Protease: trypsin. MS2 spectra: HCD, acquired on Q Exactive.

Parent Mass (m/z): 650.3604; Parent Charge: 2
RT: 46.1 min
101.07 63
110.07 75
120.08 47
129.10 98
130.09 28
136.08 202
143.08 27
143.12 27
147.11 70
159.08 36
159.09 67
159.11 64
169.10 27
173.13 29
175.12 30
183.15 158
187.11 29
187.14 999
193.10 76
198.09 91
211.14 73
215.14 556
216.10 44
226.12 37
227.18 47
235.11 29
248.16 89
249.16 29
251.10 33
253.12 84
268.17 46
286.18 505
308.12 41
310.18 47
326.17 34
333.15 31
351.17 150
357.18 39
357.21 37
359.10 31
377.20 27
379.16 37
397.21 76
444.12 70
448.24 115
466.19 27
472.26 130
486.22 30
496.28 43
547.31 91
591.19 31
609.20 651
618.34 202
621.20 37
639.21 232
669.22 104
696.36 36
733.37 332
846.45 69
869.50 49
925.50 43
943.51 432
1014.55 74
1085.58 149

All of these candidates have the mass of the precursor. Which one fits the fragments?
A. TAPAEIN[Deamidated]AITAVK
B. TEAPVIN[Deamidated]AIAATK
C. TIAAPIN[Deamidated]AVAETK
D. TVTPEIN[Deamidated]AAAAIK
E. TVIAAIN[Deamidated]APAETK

C, namely TIAAPIN[Deamidated]AVAETK.

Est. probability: 99%
Peak assignments: a2 = 187.14; b2 = 215.14; b3 = 286.18; y9 = 943.51; y7 = 733.37; y6 = 618.34; int. PI-CO = 183.15; y11 = 1085.58; y9++ = 472.26; y4 = 448.24; y1-H2O = 129.10; y5 = 547.31; y2 = 248.16; int. APIN[Deamidated] = 397.21; y10 = 1014.55; int. PI = 211.14; y1 = 147.11; y8 = 846.45; b3-H2O = 268.17; y9-H2O = 925.50; int. PIN[Deamidated]AV = 496.28; int. N[Deamidated]AVA = 357.18; b4 = 357.21; int. PIN[Deamidated] = 326.17; y1-NH3 = 130.09; int. AP = 169.10; int. AA = 143.08; y3 = 377.20